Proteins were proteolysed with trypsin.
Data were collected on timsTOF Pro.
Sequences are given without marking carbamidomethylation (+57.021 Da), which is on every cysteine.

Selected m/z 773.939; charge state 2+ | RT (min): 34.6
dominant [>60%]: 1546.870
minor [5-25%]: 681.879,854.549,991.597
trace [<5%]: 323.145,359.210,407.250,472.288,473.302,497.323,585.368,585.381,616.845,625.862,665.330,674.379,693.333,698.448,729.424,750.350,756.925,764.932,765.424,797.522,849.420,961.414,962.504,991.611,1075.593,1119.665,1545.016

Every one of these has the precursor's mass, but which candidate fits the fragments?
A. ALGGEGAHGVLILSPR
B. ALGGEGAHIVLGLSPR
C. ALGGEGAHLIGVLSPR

Candidate A: ALGGEGAHGVLILSPR.

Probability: 0.99
Peak annotations: 1546.870 -> precursor, 681.879 -> y14(2+), 854.549 -> y8, 693.333 -> b8, 698.448 -> y6, 797.522 -> y7, 1119.665 -> y11, 991.611 -> y9, 750.350 -> b9, 1075.593 -> b12, 585.368 -> y5, 472.288 -> y4, 359.210 -> y3, 765.424 -> precursor-NH3(2+), 764.932 -> precursor-H2O(2+), 849.420 -> b10, 729.424 -> y15-H2O(2+), 323.145 -> int. GAHG, 962.504 -> b11